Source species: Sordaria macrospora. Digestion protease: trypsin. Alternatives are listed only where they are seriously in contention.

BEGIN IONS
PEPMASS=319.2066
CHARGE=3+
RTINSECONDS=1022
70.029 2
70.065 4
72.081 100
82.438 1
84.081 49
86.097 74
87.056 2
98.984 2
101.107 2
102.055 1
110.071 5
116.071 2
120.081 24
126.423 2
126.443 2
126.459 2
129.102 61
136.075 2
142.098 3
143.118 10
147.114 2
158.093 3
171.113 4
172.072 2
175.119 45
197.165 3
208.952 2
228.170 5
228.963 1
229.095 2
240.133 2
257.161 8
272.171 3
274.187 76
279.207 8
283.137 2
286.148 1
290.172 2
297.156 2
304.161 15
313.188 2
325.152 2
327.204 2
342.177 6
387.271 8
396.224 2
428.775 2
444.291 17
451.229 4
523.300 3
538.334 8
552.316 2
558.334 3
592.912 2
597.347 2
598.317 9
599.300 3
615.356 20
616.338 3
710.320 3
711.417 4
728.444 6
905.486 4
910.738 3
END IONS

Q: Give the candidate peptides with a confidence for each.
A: VKLGNGLVR
Confidence in the match: very high, 99%

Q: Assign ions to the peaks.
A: 72.081 imm V, 274.187 y(2), 86.097 imm L/I, 84.081 imm K-NH3, 175.119 y(1), 615.356 y(6), 444.291 y(4), 143.118 internal LG-CO, 257.161 y(2)-NH3, 387.271 y(3), 728.444 y(7), 342.177 internal LGNG, 228.170 b(2), 171.113 internal LG, 711.417 y(7)-NH3, 558.334 y(5), 158.093 y(1)-NH3, 87.056 imm N, 428.775 y(8)++, 172.072 internal GN, 552.316 b(6)-NH3, 101.107 imm K

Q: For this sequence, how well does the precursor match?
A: From the calculated m/z, 319.2064, an error of +0.5 ppm follows.

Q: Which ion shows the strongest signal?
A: What appears at m/z 72.081 is imm V, namely the immonium ion of valine.